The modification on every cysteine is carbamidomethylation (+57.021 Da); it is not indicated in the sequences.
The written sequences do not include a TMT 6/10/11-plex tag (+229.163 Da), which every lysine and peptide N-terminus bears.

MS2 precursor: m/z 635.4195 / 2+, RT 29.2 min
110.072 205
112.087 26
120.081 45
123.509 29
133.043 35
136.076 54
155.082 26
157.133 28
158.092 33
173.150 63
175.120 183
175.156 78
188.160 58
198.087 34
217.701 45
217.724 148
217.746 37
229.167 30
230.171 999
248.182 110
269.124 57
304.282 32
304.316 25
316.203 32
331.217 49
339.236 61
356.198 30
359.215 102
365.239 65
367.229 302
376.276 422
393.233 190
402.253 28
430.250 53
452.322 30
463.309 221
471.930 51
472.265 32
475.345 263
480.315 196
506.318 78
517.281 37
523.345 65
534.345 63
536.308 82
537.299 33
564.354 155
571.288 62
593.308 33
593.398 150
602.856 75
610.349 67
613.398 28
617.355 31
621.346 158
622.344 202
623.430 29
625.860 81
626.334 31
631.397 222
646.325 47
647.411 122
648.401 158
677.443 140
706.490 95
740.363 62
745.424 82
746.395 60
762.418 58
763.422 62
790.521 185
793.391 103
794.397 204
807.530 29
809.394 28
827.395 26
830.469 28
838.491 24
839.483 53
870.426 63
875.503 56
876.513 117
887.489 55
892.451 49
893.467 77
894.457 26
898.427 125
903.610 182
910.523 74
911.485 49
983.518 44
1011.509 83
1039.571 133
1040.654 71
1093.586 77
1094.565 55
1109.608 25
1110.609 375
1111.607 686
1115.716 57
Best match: HLLLTSK (firm)
Modifications: only the fixed ones | Molecular formula: C53[13C]8H106N12[15N]2O14 | Calculated mass: 1268.8222 Da | Share of listed intensity explained: 33% | Cleavages seen: 6 of 6 | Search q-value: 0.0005 | Protein: Obg-like ATPase 1 (Ola1, A0JPJ7) | Measured neutral mass: 1268.824 Da
Peak annotations: tag ion 230.171, y1 376.276, b1 367.229, y2 463.309, Imm-H 110.072, b2 480.315, y5 790.521, y6 903.610, y3 564.354, b3 593.398, y4 677.443, b4 706.490, a1 339.236, a2 452.322, b5 807.530

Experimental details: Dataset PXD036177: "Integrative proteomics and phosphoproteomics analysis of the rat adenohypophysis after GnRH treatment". The sample was sourced from Rattus norvegicus. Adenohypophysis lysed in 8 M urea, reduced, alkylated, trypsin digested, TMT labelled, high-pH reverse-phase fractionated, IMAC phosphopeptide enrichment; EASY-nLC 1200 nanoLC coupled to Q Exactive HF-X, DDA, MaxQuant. The sample: material: adenohypophysis; multiplexed conditions: negative control and GnRH (gonadorelin) treated. Digestion protease: trypsin. How were the ions fragmented? By HCD.